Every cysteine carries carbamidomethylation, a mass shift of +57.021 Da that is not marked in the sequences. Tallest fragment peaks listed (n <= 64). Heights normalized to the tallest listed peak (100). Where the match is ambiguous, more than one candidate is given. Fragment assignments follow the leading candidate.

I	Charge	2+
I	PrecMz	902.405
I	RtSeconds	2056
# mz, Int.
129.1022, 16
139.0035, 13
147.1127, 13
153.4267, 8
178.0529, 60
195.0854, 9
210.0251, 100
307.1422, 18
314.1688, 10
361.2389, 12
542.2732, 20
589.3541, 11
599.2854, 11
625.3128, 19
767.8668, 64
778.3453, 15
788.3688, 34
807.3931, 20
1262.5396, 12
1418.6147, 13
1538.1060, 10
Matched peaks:
147.1127 → y1 +K
307.1422 → y2 +C
788.3688 → y7
1262.5396 → y11
1418.6147 → y13 +GV
778.3453 → y14(2+) +H
542.2732 → b5
599.2854 → b6 +G
129.1022 → y1-H2O
Possible identities: {"FTHGVGWCAPQQGACK": 0.90}
Mods: only the fixed ones
Share of listed intensity explained: 31%
Bond coverage: 7 of 15
Residues the ladder does not order: F1-T2, G4-V5, W7-A9, P10-A14

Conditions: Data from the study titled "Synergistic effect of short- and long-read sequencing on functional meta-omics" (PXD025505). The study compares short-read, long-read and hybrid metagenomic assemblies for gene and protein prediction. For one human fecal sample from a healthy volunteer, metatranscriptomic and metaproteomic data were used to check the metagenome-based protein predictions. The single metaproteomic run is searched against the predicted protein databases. The sample: organism: human gut metagenome; material: feces; clinical group: healthy; extract: protein fraction from sequential DNA/RNA/protein extraction, in-gel tryptic digest. Protease for the digest: trypsin. These spectra were measured on Q Exactive HF.